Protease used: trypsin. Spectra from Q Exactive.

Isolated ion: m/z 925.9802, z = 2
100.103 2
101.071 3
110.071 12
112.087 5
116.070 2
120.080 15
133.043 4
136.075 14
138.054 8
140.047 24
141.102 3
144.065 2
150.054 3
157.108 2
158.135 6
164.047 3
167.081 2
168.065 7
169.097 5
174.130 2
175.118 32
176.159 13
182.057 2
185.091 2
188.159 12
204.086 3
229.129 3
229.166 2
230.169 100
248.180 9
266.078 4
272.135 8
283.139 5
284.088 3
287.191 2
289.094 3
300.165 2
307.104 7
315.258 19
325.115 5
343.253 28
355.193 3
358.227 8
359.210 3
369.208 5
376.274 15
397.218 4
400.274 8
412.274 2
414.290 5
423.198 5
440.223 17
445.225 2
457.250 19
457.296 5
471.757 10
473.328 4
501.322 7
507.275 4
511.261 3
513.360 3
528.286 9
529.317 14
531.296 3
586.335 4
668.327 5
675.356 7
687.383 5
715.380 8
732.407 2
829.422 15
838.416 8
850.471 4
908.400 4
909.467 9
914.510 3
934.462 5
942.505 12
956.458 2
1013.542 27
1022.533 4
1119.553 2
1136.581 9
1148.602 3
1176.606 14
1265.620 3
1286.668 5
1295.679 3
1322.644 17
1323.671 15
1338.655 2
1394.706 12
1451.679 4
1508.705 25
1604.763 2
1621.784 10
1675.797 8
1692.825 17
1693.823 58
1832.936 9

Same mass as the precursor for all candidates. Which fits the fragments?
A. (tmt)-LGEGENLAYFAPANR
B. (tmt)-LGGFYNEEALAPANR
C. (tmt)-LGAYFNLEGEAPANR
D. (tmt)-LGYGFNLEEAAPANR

A; (tmt)-LGEGENLAYFAPANR.

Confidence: 99%
Interpreted peaks: 175.118: y1, 457.250: y4, 528.286: y5, 675.356: y6, 838.416: y7, 1022.533: y9, 1136.581: y10, 1265.620: y11, 1322.644: y12, 1451.679: y13, 1508.705: y14, 343.253: b1, 400.274: b2, 529.317: b3, 586.335: b4, 715.380: b5, 829.422: b6, 942.505: b7, 1013.542: b8, 1176.606: b9, 1323.671: b10, 1394.706: b11, 157.108: y1-H2O, 272.135: y2-NH3, 440.223: y4-NH3, 511.261: y5-NH3, 1119.553: y10-NH3, 315.258: a1, 501.322: a3, 687.383: a5, 914.510: a7, 1148.602: a9, 1295.679: a10, 141.102: int AP-CO, 169.097: int AP, 283.139: int PAN, 112.087: imm R-NH3, 120.080: imm F, 136.075: imm Y, 230.169: tag ion